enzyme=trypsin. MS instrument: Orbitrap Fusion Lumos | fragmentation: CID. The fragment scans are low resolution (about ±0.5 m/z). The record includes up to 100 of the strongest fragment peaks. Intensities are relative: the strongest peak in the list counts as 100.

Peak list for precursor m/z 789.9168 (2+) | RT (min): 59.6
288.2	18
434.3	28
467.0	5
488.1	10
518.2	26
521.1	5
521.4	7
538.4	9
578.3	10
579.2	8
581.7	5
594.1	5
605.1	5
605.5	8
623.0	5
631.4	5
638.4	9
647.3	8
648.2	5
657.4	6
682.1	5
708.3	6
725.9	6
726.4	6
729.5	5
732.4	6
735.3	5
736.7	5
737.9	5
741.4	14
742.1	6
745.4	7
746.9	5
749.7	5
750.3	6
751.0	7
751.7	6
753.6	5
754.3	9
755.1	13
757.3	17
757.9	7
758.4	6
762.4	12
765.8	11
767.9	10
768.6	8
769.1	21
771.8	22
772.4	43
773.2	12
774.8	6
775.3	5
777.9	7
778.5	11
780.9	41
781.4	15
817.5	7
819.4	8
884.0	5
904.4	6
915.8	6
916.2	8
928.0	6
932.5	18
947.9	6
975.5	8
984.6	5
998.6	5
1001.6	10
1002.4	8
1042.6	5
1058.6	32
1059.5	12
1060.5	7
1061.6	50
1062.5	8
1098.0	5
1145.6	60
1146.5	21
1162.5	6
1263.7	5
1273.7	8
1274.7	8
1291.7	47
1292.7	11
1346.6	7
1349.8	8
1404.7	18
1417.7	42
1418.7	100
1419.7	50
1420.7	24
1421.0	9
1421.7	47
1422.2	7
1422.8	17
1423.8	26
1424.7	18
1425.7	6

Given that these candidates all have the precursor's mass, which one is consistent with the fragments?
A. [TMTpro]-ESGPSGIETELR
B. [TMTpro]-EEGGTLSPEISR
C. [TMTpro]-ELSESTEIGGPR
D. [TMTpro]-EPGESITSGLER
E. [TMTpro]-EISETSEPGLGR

[TMTpro]-ESGPSGIETELR, candidate A. Matched ions (b and y): 18 for A, 4 for B, 4 for C, 5 for D and 3 for E.

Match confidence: high, 99%
Fragment assignments: 288.2 y2 +LR, 518.2 y4 +TE, 817.5 y7 +GIE, 1001.6 y9 +PS, 1058.6 y10 +G, 1145.6 y11 +S, 434.3 b1 +[TMTpro]-E, 578.3 b3 +SG, 762.4 b5 +PS, 819.4 b6 +G, 932.5 b7 +I, 1061.6 b8 +E, 1291.7 b10 +TE, 1404.7 b11 +L, 984.6 y9-NH3, 657.4 b4-H2O, 1273.7 b10-H2O, 647.3 y5 or a4, 780.9 precursor-H2O^2+, 1002.4 y9 isotope, 1059.5 y10 isotope, 1062.5 b8 isotope, 1146.5 y11 isotope, 1274.7 b10-H2O isotope, 1292.7 b10 isotope